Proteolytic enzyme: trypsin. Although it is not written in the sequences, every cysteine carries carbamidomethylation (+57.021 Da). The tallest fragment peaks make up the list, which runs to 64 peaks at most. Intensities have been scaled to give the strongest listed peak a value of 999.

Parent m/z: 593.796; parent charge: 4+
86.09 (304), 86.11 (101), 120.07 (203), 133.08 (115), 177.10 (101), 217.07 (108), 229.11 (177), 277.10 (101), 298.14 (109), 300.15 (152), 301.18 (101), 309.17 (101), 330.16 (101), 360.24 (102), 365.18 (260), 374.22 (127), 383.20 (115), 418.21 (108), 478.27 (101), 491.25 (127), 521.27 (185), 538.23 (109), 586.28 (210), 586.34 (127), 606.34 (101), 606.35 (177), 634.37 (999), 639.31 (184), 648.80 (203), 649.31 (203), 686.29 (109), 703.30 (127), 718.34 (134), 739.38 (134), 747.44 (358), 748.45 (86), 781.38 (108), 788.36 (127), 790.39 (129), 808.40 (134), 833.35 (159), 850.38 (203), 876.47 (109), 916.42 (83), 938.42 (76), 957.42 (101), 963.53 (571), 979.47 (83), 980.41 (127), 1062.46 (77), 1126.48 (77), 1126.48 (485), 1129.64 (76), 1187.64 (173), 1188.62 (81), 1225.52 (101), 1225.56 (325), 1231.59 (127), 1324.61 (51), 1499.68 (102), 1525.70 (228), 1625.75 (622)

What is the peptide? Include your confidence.
GVVHQLITDLAVFEFSHNAM(+15.99)K
Confidence: 0.99

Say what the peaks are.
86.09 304 imm L/I
86.11 101 n/a
120.07 203 n/a
133.08 115 n/a
177.10 101 n/a
217.07 108 n/a
229.11 177 n/a
277.10 101 n/a
298.14 109 n/a
300.15 152 internal-DLA
301.18 101 y3-CH4SO
309.17 101 b6-NH3^2
330.16 101 internal-ITD
360.24 102 n/a
365.18 260 y3
374.22 127 b7^2
383.20 115 n/a
418.21 108 n/a
478.27 101 internal-VHQL
491.25 127 n/a
521.27 185 b5
538.23 109 n/a
586.28 210 n/a
586.34 127 n/a
606.34 101 n/a
606.35 177 n/a
634.37 999 b6
639.31 184 y6-CH4SO
648.80 203 y11^2
649.31 203 n/a
686.29 109 y6-NH3
703.30 127 y6
718.34 134 n/a
739.38 134 y19^3
747.44 358 b7
748.45 86 b7 iso1
781.38 108 n/a
788.36 127 n/a
790.39 129 n/a
808.40 134 n/a
833.35 159 y7-NH3
850.38 203 y7
876.47 109 n/a
916.42 83 n/a
938.42 76 n/a
957.42 101 n/a
963.53 571 b9
979.47 83 n/a
980.41 127 n/a
1062.46 77 n/a
1126.48 77 n/a
1126.48 485 y9
1129.64 76 b11-H2O
1187.64 173 n/a
1188.62 81 n/a
1225.52 101 n/a
1225.56 325 y10
1231.59 127 n/a
1324.61 51 n/a
1499.68 102 n/a
1525.70 228 n/a
1625.75 622 y14

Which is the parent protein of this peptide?
Succinyl-CoA:3-ketoacid coenzyme A transferase subunit B (BIZ48_03310, A0A0L0PIJ5, Helicobacter pylori), residues 162 to 182.

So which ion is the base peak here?
m/z 634.37 is assigned as b6, that is, the first 6 residues (GVVHQL), charge 1+.

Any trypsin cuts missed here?
None present.